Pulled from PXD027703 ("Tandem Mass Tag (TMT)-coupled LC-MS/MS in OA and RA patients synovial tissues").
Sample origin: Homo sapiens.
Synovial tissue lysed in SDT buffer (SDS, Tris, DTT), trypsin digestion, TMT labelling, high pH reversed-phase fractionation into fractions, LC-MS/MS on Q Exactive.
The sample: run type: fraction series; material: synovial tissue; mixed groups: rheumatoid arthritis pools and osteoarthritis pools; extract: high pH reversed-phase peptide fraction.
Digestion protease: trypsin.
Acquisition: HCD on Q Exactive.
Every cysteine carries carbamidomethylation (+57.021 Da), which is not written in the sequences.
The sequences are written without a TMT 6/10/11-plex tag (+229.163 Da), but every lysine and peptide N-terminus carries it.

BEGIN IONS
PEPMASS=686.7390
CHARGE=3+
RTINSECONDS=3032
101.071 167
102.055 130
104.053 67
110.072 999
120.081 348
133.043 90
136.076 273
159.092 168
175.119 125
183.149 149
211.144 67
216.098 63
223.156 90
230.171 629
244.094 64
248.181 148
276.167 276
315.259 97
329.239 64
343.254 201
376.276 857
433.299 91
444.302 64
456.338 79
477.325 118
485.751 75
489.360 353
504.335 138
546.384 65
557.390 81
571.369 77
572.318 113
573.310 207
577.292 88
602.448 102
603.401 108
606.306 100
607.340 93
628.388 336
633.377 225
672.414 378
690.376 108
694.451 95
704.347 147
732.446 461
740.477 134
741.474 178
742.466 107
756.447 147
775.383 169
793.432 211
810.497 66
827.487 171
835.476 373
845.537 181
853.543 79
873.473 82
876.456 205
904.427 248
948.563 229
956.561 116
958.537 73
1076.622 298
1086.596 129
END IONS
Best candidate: ITVEYLQHIVEQK
Conf.: 99%
Could also be: none close
Modifications: only the fixed ones | Chemical formula: C89[13C]8H158N20[15N]2O26 | Calculated monoisotopic mass: 2057.1927 Da | Cleavages seen: 11 of 12 | Precursor neutral mass: 2057.195 Da | Order not fixed by the main ion series: V3-E4
Ion assignments:
101.071  imm Q
102.055  imm E
110.072  imm H
136.076  imm Y
230.171  cleaved tag
315.259  a1
343.254  b1
376.276  y1
444.302  b2
504.335  y2
607.340  b8²⁺
633.377  y3
672.414  b4
732.446  y4
835.476  b5
845.537  y5
948.563  b6
1076.622  b7